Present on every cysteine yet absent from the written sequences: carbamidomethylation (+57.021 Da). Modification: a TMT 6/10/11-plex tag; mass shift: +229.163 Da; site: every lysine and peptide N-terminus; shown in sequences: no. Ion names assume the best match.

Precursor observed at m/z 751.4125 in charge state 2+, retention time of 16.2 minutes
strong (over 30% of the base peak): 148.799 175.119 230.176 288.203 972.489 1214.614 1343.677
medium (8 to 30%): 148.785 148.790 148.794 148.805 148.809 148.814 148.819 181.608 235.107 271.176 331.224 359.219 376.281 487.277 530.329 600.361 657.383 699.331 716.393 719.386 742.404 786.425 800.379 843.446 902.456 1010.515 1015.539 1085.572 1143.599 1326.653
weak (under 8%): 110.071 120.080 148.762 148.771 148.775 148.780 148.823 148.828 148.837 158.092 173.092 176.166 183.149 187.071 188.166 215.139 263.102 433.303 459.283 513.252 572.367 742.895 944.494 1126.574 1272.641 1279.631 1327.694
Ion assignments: 158.092 [y1-NH3], 175.119 [y1], 187.071 [internal GE], 271.176 [y2-NH3], 288.203 [y2], 331.224 [a1], 359.219 [b1], 459.283 [a2], 487.277 [b2], 530.329 [y4], 572.367 [a3], 600.361 [b3], 657.383 [b4], 716.393 [y6], 742.404 [precursor-H2O++], 742.895 [precursor-NH3++], 786.425 [b5], 843.446 [b6], 902.456 [y8], 944.494 [a7], 972.489 [b7], 1015.539 [y9], 1085.572 [b8], 1126.574 [y10-NH3], 1143.599 [y10], 1214.614 [b9], 1327.694 [b10]
Shortlist:
* EQLGEGEIELR (very high, 99%)
Molecular formula: C61[13C]4H109N16[15N]O23; Precursor error: +7.8 ppm; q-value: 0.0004; Peptide ends: one end was not made by the enzyme

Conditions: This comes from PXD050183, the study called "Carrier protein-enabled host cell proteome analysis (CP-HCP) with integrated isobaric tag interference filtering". Sample from Escherichia coli. The sample: strain: DH5-alpha; material: cell lysate digest; medium: LB broth. The proteins were cleaved with trypsin. The peptide ions were fragmented by HCD; the mass spectrometer was Orbitrap Fusion.